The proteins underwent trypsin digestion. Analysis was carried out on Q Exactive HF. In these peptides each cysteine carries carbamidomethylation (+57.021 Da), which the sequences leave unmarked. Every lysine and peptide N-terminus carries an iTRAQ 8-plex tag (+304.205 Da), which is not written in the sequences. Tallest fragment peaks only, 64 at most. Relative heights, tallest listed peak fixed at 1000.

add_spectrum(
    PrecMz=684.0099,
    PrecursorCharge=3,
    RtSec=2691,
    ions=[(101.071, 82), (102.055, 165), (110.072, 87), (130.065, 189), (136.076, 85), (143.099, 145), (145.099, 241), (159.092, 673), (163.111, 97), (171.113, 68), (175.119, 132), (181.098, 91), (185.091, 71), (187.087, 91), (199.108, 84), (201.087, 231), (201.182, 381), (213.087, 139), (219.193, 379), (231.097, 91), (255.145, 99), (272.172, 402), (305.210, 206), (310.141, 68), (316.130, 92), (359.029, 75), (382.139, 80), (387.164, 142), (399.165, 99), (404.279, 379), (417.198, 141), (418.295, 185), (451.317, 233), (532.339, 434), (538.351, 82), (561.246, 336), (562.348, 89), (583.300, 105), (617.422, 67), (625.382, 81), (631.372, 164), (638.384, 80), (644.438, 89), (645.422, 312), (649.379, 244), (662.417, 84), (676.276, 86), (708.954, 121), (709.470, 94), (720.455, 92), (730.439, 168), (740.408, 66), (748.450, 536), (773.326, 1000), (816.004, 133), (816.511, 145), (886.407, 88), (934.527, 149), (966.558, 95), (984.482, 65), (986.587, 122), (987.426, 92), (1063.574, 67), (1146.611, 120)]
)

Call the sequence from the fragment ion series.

Neutral precursor mass: 2049.008 Da, from m/z 684.0099 at charge 3+.

Take water plus a proton (19.018) as the start and read the y series from the C-terminus:
y1 175.119: +156.101 = R
y2 272.172: +97.053 = P
y4 561.246: +289.074 = perhaps C(+57.02) + E (order unknown)
y5 676.276: +115.030 = D
y6 773.326: +97.050 = P
y7 886.407: +113.081 = L/I
Spacing between the final y ion and MH+: 1163.61 = a stretch of undetermined residues

Start at 1.007 (a proton) and follow the b series from the N-terminus:
b1 404.279: +403.272 = V with the terminal +304.21
b3 562.348: +158.069 = perhaps A + S, or G + T (order unknown)
b4 649.379: +87.031 = S
b5 748.450: +99.071 = V
b6 934.527: +186.077 = W
b7 1063.574: +129.047 = E

Between the cleavages of b 1063.574 and y 886.407, by the precursor mass: 101.04 = T

Reading, N- to C-terminus: V<158.069>SVWETLPD<289.074>PR (unresolved stretches are given as masses). Mass does not tell L from I, so L stands for either.

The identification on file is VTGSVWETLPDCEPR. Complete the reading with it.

158.069 Da is TG, whose residues add up to 158.069.
289.074 Da is C(cam)E, whose residues add up to 289.073.
Whole peptide: calculated 2049.014 Da, measured 2049.008.

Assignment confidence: very strong
Identified fragments: 773.326 [y(6)], 159.092 [immonium W], 748.450 [b(5)], 272.172 [y(2)], 404.279 [b(1)], 561.246 [y(4)], 649.379 [b(4)], 305.210 [intact tag], 730.439 [b(5)-H2O], 102.055 [immonium E], 631.372 [b(4)-H2O], 934.527 [b(6)], 387.164 [y(6)++], 213.087 [PD internal], 175.119 [y(1)], 1146.611 [b(8)-H2O], 255.145 [y(2)-NH3], 720.455 [a(5)], 316.130 [WE internal], 231.097 [ET internal], 562.348 [b(3)], 886.407 [y(7)], 676.276 [y(5)], 185.091 [PD-CO internal], 1063.574 [b(7)]
Another precursor seems to contribute: VFSLTNVDEDSSK (3+, m/z 683.70): 451.317 [y(1)], 538.351 [y(2)], 625.382 [y(3)], 638.384 [b(3)], 740.408 [y(4)], 966.558 [b(6)], 984.482 [y(6)]